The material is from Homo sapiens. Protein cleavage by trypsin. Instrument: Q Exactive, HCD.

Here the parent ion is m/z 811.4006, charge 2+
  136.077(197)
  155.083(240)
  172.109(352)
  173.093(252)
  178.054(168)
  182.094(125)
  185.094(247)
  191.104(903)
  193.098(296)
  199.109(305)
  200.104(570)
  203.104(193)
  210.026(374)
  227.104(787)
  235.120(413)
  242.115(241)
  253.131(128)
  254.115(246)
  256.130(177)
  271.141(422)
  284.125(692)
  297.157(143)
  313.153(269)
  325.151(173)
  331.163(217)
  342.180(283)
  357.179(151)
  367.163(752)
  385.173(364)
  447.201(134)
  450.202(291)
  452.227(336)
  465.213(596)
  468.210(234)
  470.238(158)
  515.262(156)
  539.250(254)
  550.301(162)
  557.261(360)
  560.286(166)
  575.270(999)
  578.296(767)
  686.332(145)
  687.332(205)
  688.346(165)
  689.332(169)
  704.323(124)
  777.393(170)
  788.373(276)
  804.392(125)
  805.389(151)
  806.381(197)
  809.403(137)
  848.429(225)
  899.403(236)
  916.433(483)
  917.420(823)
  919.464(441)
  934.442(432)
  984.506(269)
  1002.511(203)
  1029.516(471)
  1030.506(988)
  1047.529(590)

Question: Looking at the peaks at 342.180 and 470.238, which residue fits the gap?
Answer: Spacing 128.058 -> glutamine (Q), residue mass 128.059.

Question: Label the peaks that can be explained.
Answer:
191.104,y(2)+
575.270,y(6)+
200.104,b(2)+
271.141,b(3)+
342.180,b(4)+
470.238,b(5)+
934.442,b(9)+
1047.529,b(10)+
173.093,y(2)-H2O+
331.163,y(4)-H2O+
557.261,y(6)-H2O+
182.094,b(2)-H2O+
253.131,b(3)-H2O+
254.115,b(3)-NH3+
325.151,b(4)-NH3+
452.227,b(5)-H2O+
788.373,b(8)-NH3+
916.433,b(9)-H2O+
917.420,b(9)-NH3+
1029.516,b(10)-H2O+
1030.506,b(10)-NH3+
515.262,b(10)-H2O++
172.109,a(2)+
185.094,int(TT-H2O)
199.109,int(PE-CO)
203.104,int(TT)
227.104,int(PE)
235.120,int(PH)
284.125,int(PEG)
297.157,int(AQP)
385.173,int(PEGT)
465.213,int(PHTE)
578.296,int(PHTEI)

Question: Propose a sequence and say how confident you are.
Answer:
* QAAAQPHTEIPEGTTA (confident, 99%)